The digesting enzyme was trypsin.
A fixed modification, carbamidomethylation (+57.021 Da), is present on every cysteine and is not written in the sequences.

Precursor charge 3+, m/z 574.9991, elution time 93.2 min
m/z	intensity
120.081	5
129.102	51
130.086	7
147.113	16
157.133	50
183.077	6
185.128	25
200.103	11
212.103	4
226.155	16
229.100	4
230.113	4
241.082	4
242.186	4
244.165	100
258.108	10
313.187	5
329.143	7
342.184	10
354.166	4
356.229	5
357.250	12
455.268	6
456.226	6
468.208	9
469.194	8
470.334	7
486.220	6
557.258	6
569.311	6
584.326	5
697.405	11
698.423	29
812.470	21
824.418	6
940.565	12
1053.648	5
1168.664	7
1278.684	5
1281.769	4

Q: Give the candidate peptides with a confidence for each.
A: LAQELDIKNPMLLPK, very high, 99%

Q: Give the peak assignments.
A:
- y1-H2O, 129.10
- y1-NH3, 130.09
- y1, 147.11
- a2, 157.13
- b2, 185.13
- int(AQ), 200.10
- int(NP), 212.10
- y2-H2O, 226.16
- int(PM), 229.10
- int(QE-CO), 230.11
- int(IK), 242.19
- y2, 244.17
- int(QE), 258.11
- b3, 313.19
- int(AQE), 329.14
- int(PML), 342.18
- int(IKN), 356.23
- y3, 357.25
- int(PMLL), 455.27
- int(NPML), 456.23
- y4, 470.33
- int(QELD), 486.22
- y6, 698.42
- y7, 812.47
- y8, 940.57
- y9, 1053.65
- y10, 1168.66
- y11, 1281.77

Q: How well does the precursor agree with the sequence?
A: Calc. m/z 574.9989, error +0.3 ppm.